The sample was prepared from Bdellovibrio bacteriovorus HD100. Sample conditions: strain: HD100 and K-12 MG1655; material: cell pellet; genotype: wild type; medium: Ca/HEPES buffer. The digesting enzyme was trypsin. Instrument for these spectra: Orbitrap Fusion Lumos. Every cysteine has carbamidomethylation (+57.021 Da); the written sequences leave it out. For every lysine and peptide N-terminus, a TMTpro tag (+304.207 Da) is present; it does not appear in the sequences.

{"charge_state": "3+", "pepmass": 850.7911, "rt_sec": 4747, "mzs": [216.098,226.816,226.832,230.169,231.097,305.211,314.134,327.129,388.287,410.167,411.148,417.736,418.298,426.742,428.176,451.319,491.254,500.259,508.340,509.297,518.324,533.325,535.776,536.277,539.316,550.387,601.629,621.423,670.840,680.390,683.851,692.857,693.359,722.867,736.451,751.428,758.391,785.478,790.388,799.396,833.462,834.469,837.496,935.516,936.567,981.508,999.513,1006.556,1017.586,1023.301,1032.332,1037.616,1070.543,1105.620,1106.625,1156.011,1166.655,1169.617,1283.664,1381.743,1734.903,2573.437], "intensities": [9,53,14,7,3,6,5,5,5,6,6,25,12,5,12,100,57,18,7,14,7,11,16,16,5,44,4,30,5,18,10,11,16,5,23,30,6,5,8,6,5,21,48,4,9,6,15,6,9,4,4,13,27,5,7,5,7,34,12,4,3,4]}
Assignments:
- 451.319: y1+ +K
- 550.387: y2+ +V
- 621.423: y3+ +A
- 736.451: y4+ +D
- 837.496: y5+ +T
- 936.567: y6+ +V
- 1037.616: y7+ +T
- 1166.655: y8+ +E
- 1381.743: y10+ +NT
- 418.298: b1+ +I
- 533.325: b2+ +D
- 680.390: b3+ +F
- 751.428: b4+ +A
- 999.513: b6+ +TM(ox)
- 1070.543: b7+ +A
- 1169.617: b8+ +V
- 1283.664: b9+ +N
- 834.469: b5-H2O+
- 935.516: b6-CH4SO+
- 981.508: b6-H2O+
- 1006.556: b7-CH4SO+
- 1105.620: b8-CH4SO+
- 216.098: int NT
- 231.097: int TE
- 305.211: intact tag
- 1106.625: b8-CH4SO+ isotope
Proposed sequence: IDFATM(ox)AVNTETVTDAVK 99%
Backbone bonds with an ion: 16 of 17
Source protein: Protein translocase subunit SecA (secA, Q6MR29)
Location: 705-722
Protein's organism: Bdellovibrio bacteriovorus
Residues whose order the peaks leave open: T5-M6